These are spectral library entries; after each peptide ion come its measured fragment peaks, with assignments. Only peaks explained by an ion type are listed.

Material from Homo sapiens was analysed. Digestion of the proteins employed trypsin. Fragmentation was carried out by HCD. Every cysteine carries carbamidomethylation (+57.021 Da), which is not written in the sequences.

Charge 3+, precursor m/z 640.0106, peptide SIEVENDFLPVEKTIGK
#1 102.055=9 immonium E
#2 120.081=27 immonium F
#3 129.102=20 y1-H2O
#4 130.086=3 y1-NH3
#5 147.113=5 y1
#6 169.133=7 int. PV-CO
#7 173.128=100 a2
#8 183.113=11 b2-H2O
#9 183.149=3 int. LP-CO
#10 197.128=6 int. PV
#11 201.123=35 b2
#12 204.134=10 y2
#13 211.107=5 int. EV-H2O
#14 211.144=3 int. LP
#15 215.139=8 int. TI
#16 226.082=5 int. EN-H2O
#17 229.118=7 int. EV
#18 230.077=4 int. ND
#19 240.134=6 int. EK-H2O
#20 243.134=6 int. IE
#21 244.092=3 int. EN
#22 258.145=3 int. EK
#23 263.103=3 int. DF
#24 317.218=3 y3
#25 326.170=8 int. PVE
#26 330.165=8 b3
#27 341.109=7 int. END-H2O
#28 359.119=7 int. END
#29 377.146=8 int. NDF
#30 418.266=5 y4
#31 436.266=7 y8++
#32 454.265=7 int. PVEK
#33 546.362=5 y5
#34 555.314=6 int. PVEKT
#35 668.397=7 int. PVEKTI
#36 675.404=6 y6
#37 774.471=3 y7
#38 853.511=2 y8-H2O
#39 871.523=31 y8
#40 984.610=5 y9
Estimated probability: 99%

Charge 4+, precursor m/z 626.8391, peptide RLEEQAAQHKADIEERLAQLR
#1 101.072=27 immonium Q
#2 102.056=13 immonium E
#3 110.072=100 immonium H
#4 112.087=7 immonium R-NH3
#5 127.087=6 b2-NH3++
#6 157.134=11 int. LA-CO
#7 158.092=11 y1-NH3
#8 175.119=41 y1
#9 185.128=7 int. LA
#10 200.140=6 int. KA
#11 266.161=9 int. HK
#12 364.193=6 b6++
#13 378.745=9 y6++
#14 399.236=9 b3
#15 443.268=33 y7++
#16 487.303=9 y4
#17 526.962=13 y13+++
#18 528.279=16 b4
#19 564.331=35 y9++
#20 596.322=14 b10++
#21 600.387=10 y5
#22 621.843=7 y10++
#23 622.347=11 precursor-H2O++++
#24 622.582=10 precursor-NH3++++
#25 622.834=17 b11-H2O++
#26 656.334=20 b5
#27 657.360=52 y11++
#28 689.352=12 b12++
#29 699.383=10 a6
#30 721.411=49 y12++
#31 727.375=24 b6
#32 770.415=14 a7
#33 789.941=24 y13++
#34 798.410=22 b7
#35 845.455=6 y14-NH3++
#36 898.477=14 a8
#37 926.469=36 b8
Estimated probability: 99%

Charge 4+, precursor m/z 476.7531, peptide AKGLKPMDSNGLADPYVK
#1 129.102=54 y1-H2O
#2 130.086=6 y1-NH3
#3 136.075=6 immonium Y
#4 147.112=10 y1
#5 159.075=3 int. AD-CO
#6 187.070=6 int. AD
#7 200.139=10 b2
#8 201.105=3 int. PM-CO
#9 228.169=3 y2-H2O
#10 229.099=3 int. PM
#11 233.128=11 int. PY-CO
#12 246.180=16 y2
#13 253.651=15 y4++
#14 261.122=25 int. PY
#15 284.122=3 int. ADP
#16 342.247=3 a4
#17 344.126=10 int. PMD
#18 360.189=10 int. PYV
#19 370.244=6 b4
#20 376.148=6 int. DPY
#21 409.241=8 y3
#22 447.186=4 int. ADPY
#23 464.746=6 b9++
#24 498.338=4 b5
#25 506.296=100 y4
#26 512.763=3 b10-H2O++
#27 521.769=6 b10++
#28 532.268=3 y10++
#29 541.278=8 b11-H2O++
#30 541.770=12 b11-NH3++
#31 550.279=26 b11++
#32 598.312=3 b12-NH3++
#33 602.222=6 int. PMDSNG
#34 606.824=3 b12++
#35 621.323=16 y5
#36 692.358=39 y6
#37 841.457=3 b8
#38 1099.549=3 b11
Estimated probability: 99%